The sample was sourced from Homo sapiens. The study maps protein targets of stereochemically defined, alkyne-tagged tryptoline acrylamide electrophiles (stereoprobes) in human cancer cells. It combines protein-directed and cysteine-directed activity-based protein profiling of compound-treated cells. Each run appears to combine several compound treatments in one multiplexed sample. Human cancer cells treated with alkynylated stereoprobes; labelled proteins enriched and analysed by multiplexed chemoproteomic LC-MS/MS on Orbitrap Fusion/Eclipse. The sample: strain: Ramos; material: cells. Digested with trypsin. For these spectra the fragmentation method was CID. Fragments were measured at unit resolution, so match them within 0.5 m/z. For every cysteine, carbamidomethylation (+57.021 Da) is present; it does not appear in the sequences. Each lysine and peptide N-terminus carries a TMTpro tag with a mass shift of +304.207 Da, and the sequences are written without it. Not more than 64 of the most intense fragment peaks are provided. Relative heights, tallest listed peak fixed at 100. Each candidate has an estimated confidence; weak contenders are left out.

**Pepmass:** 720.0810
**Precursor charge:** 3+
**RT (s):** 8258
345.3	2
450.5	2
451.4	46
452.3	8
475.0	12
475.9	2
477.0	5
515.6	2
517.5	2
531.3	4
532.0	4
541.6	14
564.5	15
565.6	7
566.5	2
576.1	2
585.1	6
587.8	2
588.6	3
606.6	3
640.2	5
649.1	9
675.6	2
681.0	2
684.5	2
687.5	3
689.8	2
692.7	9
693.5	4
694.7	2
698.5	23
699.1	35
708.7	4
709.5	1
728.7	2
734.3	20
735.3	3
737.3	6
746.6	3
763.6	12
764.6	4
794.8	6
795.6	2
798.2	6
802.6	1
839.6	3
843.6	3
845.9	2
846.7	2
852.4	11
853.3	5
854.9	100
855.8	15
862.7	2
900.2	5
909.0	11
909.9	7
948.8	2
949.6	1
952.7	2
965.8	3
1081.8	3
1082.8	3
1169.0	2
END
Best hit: YIEELESQVAQLK, high, 99%
Chemical formula: C85[13C]14H162N18[15N]4O30
Calculated mass: 2157.2178 Da
Mass error: +1.5 ppm
Explained intensity: 60%
Cleavages seen: 9 of 12
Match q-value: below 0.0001
Source protein: ORC ubiquitin ligase 1 (OBI1, Q5W0B1)
Protein's organism: Homo sapiens
Precursor neutral mass: 2157.221 Da
Order not fixed by the main ion series: Y1-E4
Interpreted peaks: 451.4 [y1], 564.5 [y2], 692.7 [y3], 763.6 [y4], 839.6 [b4], 952.7 [b5], 1081.8 [b6], 541.6 [b6^2+], 585.1 [b7^2+], 649.1 [b8^2+], 698.5 [b9^2+], 734.3 [b10^2+], 798.2 [b11^2+], 854.9 [b12^2+], 746.6 [y4-NH3], 452.3 [y1 isotope], 565.6 [y2 isotope], 693.5 [y3 isotope], 764.6 [y4 isotope], 1082.8 [b6 isotope]